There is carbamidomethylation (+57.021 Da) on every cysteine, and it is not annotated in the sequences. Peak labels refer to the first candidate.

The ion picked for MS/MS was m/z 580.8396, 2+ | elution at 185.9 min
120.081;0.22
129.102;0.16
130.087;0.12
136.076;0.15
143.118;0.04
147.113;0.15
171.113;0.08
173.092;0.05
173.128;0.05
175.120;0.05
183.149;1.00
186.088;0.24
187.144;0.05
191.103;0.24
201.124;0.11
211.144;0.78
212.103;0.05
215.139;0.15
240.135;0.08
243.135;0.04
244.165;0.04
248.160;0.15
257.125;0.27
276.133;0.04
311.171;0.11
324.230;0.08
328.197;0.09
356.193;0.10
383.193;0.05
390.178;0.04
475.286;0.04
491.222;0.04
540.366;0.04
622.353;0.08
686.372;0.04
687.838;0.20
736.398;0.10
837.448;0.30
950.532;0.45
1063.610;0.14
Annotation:
imm F	120.081
y1-18	129.102
y1-17	130.087
y1	147.113
int. VT-28	173.128
a2	183.149
int. LT-28	187.144
int. VT	201.124
b2	211.144
int. LT	215.139
y2	248.160
int. FQ	276.133
b3	324.230
int. NFQ	390.178
y4	475.286
int. TNFQ	491.222
y5	622.353
y6	736.398
y7	837.448
y8	950.532
y9	1063.610
Peptide: PLLTNFQVTK 99%
Molecular formula: C54H89N13O15 | Precursor error: +3.9 ppm | Taxon: Homo sapiens | Observed mass: 1159.665 Da

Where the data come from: The sample was obtained from Homo sapiens. Experimental condition: method: Q Exactive, LC-MS/MS. Ion dissociation was performed by HCD.